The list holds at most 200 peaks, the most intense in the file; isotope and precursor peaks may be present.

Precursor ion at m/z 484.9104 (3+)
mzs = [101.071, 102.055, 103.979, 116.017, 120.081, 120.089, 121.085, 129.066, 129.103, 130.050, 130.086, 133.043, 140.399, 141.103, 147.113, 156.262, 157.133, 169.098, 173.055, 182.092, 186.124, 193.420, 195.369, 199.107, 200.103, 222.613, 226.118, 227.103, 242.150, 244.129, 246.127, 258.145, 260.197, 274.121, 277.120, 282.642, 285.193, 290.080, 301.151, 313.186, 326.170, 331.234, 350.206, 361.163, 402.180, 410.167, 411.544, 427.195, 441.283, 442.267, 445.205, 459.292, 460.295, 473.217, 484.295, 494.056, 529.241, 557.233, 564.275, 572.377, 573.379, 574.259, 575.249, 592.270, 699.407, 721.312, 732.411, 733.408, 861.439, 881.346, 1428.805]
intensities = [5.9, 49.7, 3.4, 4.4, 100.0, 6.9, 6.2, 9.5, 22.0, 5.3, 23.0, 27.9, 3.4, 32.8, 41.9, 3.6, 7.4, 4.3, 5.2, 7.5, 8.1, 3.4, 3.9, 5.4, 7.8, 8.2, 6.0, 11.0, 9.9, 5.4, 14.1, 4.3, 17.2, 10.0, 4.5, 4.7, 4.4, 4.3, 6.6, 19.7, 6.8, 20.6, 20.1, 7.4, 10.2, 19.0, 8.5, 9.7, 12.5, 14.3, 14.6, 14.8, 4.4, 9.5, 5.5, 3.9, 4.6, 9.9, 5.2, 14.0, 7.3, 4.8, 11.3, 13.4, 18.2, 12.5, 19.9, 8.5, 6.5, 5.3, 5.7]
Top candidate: [Carbamidomethyl]-KDGSFEC[Carbamidomethyl]IQAIK (low, 40%); else K[Carbamidomethyl]DGSFEC[Carbamidomethyl]IQAIK (very low, 35%)
Neutral mass: 1451.709 Da
Peak labels, taking the likeliest candidate:
  101.071 imm(Q)
  102.055 imm(E)
  120.081 imm(F)
  121.085 imm(F) 13C
  129.103 y1-H2O
  130.086 y1-NH3
  133.043 imm(C(cam))
  147.113 y1
  173.055 int(DG)
  186.124 b1
  200.103 int(QA)
  242.150 int(IQ)
  246.127 int(C[Carbamidomethyl]I-CO)
  260.197 y2
  274.121 int(C[Carbamidomethyl]I)
  277.120 int(FE)
  290.080 int(EC[Carbamidomethyl])
  301.151 b2
  313.186 int(IQA)
  331.234 y3
  361.163 b6 2+
  402.180 int(C[Carbamidomethyl]IQ)
  427.195 b4-H2O
  441.283 y4-H2O
  442.267 y4-NH3
  445.205 b4
  459.292 y4
  460.295 y4 13C
  473.217 int(C[Carbamidomethyl]IQA)
  564.275 a5
  572.377 y5
  573.379 y5 13C
  574.259 b5-H2O
  575.249 b5-NH3
  592.270 b5
  721.312 b6
  732.411 y6
  733.408 y6 13C
  881.346 b7

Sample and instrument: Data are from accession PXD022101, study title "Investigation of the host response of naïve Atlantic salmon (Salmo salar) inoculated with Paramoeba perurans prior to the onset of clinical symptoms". organism=Salmo salar. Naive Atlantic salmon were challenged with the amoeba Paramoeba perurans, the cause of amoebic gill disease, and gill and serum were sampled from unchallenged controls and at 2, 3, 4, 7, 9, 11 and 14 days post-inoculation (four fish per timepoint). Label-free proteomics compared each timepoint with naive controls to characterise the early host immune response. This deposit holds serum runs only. The proteins had been digested by trypsin. Fragmentation by HCD; spectra measured on Q Exactive.